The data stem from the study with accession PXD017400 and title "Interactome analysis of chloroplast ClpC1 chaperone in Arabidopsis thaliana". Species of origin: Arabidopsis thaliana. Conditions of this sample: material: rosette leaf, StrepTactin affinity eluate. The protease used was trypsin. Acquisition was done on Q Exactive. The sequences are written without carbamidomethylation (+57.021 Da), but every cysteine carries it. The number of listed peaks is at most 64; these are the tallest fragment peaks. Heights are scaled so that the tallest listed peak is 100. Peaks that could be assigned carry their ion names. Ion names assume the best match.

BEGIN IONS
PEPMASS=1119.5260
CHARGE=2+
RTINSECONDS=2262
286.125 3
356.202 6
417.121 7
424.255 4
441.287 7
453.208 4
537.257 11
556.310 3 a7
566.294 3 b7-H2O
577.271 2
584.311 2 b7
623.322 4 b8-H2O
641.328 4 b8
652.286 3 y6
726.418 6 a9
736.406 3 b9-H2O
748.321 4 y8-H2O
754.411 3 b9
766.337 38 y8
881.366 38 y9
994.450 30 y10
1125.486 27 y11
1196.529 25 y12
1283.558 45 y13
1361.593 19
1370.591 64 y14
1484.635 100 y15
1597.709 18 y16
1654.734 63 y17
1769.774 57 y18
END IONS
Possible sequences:
1) GLAGGLN[Deamidated]GLNSSAMIDGGDFDGAK: 0.98
PTMs: deamidation on N7; Theoretical neutral mass: 2237.0270 Da; Intensity explained: 89%; Residues whose order the peaks leave open: G1-L6, D19-K24